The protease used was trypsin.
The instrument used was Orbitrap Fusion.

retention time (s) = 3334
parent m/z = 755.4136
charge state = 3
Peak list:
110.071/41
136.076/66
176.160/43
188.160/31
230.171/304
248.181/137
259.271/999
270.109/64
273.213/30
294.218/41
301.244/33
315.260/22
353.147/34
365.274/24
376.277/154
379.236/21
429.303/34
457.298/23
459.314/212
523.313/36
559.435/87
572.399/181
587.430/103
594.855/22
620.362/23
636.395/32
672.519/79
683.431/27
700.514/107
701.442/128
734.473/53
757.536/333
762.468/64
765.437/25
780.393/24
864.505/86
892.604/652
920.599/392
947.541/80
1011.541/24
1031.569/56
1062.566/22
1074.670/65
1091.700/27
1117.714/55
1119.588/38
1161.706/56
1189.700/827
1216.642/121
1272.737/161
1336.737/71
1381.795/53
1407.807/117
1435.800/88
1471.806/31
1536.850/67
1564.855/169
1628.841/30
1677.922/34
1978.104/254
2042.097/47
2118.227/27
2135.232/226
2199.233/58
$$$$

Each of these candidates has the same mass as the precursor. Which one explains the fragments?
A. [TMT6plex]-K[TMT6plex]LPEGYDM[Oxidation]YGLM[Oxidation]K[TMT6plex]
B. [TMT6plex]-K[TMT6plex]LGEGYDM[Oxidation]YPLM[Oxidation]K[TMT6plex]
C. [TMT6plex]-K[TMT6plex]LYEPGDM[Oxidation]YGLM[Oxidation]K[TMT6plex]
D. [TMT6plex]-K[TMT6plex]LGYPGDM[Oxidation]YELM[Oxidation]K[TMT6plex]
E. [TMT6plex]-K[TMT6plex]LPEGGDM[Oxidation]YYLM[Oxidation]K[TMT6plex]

Best fit: D
Matched b and y ions per candidate: 7 for A, 8 for B, 7 for C, 13 for D and 7 for E.

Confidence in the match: very high, 99%
Matched peaks: 136.076: imm(Y) | 230.171: tag ion | 270.109: internal PGD | 294.218: b1 2+ | 376.277: y1 | 459.314: y2-CH4SO | 523.313: y2 | 559.435: a1 | 572.399: y3-CH4SO | 587.430: b1 | 636.395: y3 | 672.519: a2 | 700.514: b2 | 701.442: y4-CH4SO | 757.536: b3 | 765.437: y4 | 864.505: y5-CH4SO | 892.604: a4 | 920.599: b4 | 1011.541: y6-CH4SO | 1074.670: b6 | 1161.706: a7 | 1189.700: b7 | 1272.737: b8-CH4SO | 1336.737: b8 | 1435.800: b9-CH4SO | 1628.841: b10 | 1677.922: b11-CH4SO